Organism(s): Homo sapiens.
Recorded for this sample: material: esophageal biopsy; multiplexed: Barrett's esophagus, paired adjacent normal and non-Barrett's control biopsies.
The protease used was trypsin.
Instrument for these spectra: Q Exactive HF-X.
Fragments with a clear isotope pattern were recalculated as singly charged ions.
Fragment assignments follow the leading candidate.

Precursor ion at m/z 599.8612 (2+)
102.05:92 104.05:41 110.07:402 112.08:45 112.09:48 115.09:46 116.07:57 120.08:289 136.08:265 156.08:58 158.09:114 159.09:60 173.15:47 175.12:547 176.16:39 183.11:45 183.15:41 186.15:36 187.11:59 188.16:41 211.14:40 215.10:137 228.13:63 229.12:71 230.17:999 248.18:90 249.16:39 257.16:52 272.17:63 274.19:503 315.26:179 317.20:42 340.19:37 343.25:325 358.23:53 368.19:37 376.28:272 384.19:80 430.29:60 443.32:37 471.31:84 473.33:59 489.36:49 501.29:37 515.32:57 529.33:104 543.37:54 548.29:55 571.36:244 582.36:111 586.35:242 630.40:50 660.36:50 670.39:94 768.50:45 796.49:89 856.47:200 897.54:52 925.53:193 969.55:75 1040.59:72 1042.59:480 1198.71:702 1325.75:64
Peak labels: 175.12 (y1 +R); 274.19 (y2 +V); 670.39 (y6); 856.47 (y7 +W); 343.25 (b1 +(+229.16)-L); 529.33 (b2 +W); 586.35 (b3 +G); 796.49 (b5 +PL); 925.53 (b6 +E); 158.09 (y1-NH3); 257.16 (y2-NH3); 315.26 (a1); 768.50 (a5); 897.54 (a6); 1198.71 (p); 340.19 (int(PLE)); 102.05 (immonium E); 112.09 (immonium R-NH3); 159.09 (immonium W); 230.17 (tag ion)
Proposed peptides:
#1 (+229.16)-LWGPLEVR | confident
Modifications: a TMT 6/10/11-plex tag on the N-terminus
Precursor error: +0.5 ppm
Intensity explained: 53%
Taxon: Homo sapiens
Residues the ladder does not order: P4-L5